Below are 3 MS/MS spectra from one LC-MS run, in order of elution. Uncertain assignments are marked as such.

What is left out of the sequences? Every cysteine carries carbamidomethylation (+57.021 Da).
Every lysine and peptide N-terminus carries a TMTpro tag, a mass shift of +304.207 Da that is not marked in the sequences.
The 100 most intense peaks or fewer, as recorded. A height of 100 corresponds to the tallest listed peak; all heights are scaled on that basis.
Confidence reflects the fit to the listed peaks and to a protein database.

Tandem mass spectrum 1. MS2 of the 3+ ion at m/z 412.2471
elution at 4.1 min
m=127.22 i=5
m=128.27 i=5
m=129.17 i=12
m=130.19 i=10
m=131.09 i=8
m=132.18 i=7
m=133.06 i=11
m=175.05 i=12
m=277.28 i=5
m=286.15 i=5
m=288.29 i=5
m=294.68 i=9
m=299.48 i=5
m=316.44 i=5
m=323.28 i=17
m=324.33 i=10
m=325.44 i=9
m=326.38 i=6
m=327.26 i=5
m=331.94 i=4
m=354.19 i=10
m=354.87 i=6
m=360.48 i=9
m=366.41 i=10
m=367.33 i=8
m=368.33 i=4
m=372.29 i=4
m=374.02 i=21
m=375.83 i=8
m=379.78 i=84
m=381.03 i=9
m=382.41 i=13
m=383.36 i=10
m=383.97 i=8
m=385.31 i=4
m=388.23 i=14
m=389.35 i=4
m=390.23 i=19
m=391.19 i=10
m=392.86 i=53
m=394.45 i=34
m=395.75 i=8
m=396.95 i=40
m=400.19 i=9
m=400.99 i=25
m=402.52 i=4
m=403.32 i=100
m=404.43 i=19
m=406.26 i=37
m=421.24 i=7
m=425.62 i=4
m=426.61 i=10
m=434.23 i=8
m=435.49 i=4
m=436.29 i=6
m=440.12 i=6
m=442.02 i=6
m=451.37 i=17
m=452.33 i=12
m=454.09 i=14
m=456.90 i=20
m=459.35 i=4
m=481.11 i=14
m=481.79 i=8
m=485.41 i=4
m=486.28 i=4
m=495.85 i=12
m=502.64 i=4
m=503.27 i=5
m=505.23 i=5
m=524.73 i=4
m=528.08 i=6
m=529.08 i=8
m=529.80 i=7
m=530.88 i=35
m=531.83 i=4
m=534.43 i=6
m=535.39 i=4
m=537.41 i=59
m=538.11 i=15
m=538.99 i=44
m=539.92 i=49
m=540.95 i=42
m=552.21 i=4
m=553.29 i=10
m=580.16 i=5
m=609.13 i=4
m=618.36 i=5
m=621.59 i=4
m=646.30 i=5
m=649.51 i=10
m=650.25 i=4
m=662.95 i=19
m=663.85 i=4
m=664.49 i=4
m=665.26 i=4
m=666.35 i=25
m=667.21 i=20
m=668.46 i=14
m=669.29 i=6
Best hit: not identified

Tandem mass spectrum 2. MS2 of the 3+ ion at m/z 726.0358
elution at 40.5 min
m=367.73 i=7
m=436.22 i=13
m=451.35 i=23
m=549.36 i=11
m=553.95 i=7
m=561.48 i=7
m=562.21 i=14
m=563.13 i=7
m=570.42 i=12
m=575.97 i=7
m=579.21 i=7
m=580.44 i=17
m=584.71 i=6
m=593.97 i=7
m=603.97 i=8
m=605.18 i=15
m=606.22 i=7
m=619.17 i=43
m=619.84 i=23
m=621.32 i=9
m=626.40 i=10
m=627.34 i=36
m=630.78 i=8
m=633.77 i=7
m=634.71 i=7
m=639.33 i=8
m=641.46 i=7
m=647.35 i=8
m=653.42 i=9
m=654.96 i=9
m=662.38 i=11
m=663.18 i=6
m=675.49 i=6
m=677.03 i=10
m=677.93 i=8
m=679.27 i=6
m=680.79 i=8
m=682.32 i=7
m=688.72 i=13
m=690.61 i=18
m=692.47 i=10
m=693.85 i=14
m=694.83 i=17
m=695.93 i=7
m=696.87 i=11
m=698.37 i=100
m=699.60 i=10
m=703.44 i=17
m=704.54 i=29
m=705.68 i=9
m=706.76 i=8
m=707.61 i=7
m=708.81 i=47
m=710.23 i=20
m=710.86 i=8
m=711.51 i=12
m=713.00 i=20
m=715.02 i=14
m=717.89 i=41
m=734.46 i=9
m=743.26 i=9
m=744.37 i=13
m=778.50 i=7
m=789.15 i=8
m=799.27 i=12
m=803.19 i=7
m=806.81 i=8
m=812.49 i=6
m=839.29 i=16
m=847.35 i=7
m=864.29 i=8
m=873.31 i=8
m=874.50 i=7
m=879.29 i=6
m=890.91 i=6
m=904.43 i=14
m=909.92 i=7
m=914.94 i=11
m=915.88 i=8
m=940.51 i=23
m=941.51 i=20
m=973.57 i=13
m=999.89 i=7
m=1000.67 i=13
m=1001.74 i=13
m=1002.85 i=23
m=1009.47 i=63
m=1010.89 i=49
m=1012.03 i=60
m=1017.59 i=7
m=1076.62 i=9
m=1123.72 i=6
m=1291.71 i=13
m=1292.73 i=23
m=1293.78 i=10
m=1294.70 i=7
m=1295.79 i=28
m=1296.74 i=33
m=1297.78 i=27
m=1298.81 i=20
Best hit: no reliable match

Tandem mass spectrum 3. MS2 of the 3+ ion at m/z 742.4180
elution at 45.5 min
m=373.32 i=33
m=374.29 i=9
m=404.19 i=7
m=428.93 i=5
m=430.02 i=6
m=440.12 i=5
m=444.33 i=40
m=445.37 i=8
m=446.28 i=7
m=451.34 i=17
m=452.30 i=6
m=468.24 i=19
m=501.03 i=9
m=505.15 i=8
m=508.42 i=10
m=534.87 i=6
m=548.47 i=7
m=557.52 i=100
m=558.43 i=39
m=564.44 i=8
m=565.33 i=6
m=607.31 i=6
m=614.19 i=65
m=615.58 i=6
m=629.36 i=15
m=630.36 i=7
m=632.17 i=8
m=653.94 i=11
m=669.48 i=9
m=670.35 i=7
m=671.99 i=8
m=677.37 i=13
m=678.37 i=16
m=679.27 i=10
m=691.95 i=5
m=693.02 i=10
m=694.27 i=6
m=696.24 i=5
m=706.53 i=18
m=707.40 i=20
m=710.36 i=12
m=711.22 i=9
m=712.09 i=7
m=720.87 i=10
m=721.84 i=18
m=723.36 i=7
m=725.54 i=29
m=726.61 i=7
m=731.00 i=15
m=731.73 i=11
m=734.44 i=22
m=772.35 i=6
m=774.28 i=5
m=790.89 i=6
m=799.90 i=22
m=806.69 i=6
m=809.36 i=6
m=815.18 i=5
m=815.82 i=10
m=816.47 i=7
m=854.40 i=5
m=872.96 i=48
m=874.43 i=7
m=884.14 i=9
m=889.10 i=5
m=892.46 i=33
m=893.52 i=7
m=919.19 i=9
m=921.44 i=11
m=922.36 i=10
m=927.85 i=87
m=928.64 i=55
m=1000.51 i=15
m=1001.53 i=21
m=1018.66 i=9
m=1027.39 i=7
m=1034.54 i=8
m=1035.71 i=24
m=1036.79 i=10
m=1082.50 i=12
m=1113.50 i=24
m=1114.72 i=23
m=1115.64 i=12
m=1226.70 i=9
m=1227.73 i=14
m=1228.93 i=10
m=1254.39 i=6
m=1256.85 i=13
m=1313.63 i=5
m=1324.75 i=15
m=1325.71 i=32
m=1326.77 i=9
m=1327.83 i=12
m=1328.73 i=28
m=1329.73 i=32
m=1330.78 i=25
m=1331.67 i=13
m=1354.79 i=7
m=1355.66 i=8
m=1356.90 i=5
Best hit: unidentified

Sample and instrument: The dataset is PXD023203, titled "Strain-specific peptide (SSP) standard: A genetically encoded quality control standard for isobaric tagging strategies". Organism(s): Mus musculus. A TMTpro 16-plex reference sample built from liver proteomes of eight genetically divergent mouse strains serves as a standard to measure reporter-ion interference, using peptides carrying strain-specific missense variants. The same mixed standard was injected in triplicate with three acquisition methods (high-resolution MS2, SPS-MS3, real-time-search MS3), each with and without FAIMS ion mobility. Sample conditions: material: liver; mixed channels: liver from 8 mouse strains (129S1/SvImJ, A/J, C57BL/6J, CAST/EiJ, NOD/ShiLtJ, NZO/HlLtJ, PWK/PhJ, WSB/EiJ). Digestion protease: trypsin. MS/MS on Orbitrap Eclipse, fragmentation by CID. The fragment scans are low resolution (about ±0.5 m/z).